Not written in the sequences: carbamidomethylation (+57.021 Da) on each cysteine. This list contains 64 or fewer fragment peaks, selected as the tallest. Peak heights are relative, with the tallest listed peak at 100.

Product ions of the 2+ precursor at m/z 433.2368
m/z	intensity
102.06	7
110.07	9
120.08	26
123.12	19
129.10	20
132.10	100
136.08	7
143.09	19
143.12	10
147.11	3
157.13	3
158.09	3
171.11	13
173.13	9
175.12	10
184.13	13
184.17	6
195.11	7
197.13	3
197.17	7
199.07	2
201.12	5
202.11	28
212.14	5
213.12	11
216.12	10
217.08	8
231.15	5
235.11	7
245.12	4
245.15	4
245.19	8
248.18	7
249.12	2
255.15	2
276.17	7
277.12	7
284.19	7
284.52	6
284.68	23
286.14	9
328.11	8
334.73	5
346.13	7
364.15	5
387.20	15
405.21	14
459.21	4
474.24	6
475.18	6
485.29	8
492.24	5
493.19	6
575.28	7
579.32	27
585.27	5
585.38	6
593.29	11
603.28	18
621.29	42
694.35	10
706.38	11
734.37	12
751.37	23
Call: KFESEIL
Assignment confidence: 0.95
Chemical formula: C40H64N8O13; Precursor mass error: -0.3 ppm; Cleavages seen: 5 of 6; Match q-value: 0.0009; Species: Homo sapiens; Specificity: one end was not made by the enzyme
What each peak is:
- y1+, 132.10
- y2+, 245.19
- b2+, 276.17
- b3+, 405.21
- b4+, 492.24
- b5+, 621.29
- b6+, 734.37
- b3-H2O+, 387.20
- b4-H2O+, 474.24
- b5-H2O+, 603.28
- a2+, 248.18
- a5+, 593.29
- a6+, 706.38
- internal ESE-H2O, 328.11
- internal ESE, 346.13
- internal FES, 364.15
- internal ESEI, 459.21
- internal FESE, 493.19
- E immonium, 102.06
- F immonium, 120.08

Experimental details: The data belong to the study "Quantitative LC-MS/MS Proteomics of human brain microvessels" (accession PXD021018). The sample material stems from Homo sapiens. The sample: material: brain microvessels; extract: tryptic peptides (FASP). Digestion of the proteins employed trypsin. Instrument: Q Exactive HF, HCD.